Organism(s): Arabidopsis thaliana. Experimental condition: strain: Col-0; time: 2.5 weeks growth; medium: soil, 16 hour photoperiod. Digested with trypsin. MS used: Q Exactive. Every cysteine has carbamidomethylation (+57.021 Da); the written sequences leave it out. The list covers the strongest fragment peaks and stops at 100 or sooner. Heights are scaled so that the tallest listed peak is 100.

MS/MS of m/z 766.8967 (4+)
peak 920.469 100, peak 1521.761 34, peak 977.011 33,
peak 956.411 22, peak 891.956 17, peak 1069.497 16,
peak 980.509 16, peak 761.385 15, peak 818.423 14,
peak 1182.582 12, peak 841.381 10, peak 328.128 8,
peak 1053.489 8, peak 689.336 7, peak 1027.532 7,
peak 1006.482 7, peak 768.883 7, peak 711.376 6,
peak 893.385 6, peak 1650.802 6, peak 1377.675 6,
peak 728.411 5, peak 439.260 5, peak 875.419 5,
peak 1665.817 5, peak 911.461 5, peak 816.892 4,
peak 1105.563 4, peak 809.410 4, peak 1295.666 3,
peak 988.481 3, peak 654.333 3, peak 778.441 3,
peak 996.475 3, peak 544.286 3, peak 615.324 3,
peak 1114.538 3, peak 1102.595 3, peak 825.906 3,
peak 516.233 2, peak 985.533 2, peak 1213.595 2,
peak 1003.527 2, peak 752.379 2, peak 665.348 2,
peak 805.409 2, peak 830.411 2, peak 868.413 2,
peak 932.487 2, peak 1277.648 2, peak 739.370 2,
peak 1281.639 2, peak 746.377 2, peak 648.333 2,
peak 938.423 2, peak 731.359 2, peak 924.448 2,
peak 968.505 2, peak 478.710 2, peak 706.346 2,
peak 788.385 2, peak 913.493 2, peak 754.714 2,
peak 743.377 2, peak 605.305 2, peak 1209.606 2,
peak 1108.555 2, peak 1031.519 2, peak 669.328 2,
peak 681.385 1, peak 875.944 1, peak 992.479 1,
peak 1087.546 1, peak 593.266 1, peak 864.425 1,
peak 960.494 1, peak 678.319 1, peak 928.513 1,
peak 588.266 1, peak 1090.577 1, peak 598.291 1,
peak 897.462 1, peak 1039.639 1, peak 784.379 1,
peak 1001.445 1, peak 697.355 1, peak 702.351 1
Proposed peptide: YAAISQDSGLVPIVEPEILLDGEHDIDR
How sure: good
PTMs: none
Molecular formula: C135H214N34O47
Monoisotopic mass: 3063.5401 Da
Error: +5.7 ppm
Explained intensity: 54%
Bonds covered: 10 of 27
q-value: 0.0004
Observed mass: 3063.558 Da
Peak labels:
439.260 int. PIVE
478.710 y8^2+
648.333 y11^2+
681.385 int. PEILLD
752.379 y13-H2O^2+
761.385 y13^2+
816.892 y14-H2O^2+
825.906 y14^2+
841.381 y7
920.469 y25^3+
956.411 y8
980.509 y17^2+
988.481 b10-H2O
1006.482 b10
1069.497 y9
1087.546 b11-H2O
1105.563 b11
1182.582 y10
1277.648 y11-H2O
1295.666 y11
1521.761 y13
1650.802 y14